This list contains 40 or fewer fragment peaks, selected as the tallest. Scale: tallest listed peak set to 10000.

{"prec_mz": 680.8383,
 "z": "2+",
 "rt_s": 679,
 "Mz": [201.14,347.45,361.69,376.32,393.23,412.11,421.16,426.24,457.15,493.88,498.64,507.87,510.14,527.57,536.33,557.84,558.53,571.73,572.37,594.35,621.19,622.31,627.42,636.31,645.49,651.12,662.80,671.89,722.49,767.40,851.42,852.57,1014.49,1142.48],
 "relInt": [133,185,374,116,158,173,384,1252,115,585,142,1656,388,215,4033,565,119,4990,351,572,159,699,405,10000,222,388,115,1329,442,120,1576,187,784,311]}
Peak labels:
y5 510.14
b4 594.35
b5 +G 651.12
b6 +A 722.49
b6++ 361.69
b7 +E 851.42
b7++ 426.24
b8 +Y 1014.49
b8++ 507.87
b9++ +G 536.33
b10 +A 1142.48
b10++ 571.73
b11++ +E 636.31
p-H2O++ 671.89
b7 isotope 852.57
Putative peptide: [TMT6plex]-IGGHGAEYGAEA (99%)
Formula: C56[13C]4H90N15[15N]O20; Theoretical neutral mass: 1359.6622 Da; Precursor mass error: -0.1 ppm; Explained intensity: 85%; Bonds covered: 8 of 11; Cleavage: one end was not made by the enzyme; Residues the ladder does not order: I1-H4

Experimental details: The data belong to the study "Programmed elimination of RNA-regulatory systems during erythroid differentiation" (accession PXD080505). Species listed for the study: Homo sapiens and Mus musculus. Sample conditions: material: sorted blood reticulocytes; method: TMT multiplexed, SPS-MS3 with FAIMS; fraction: BPRP fraction 09. Proteins were cut into peptides with trypsin. How were the ions fragmented? By CID. Expect fragment mass errors of up to 0.5 m/z.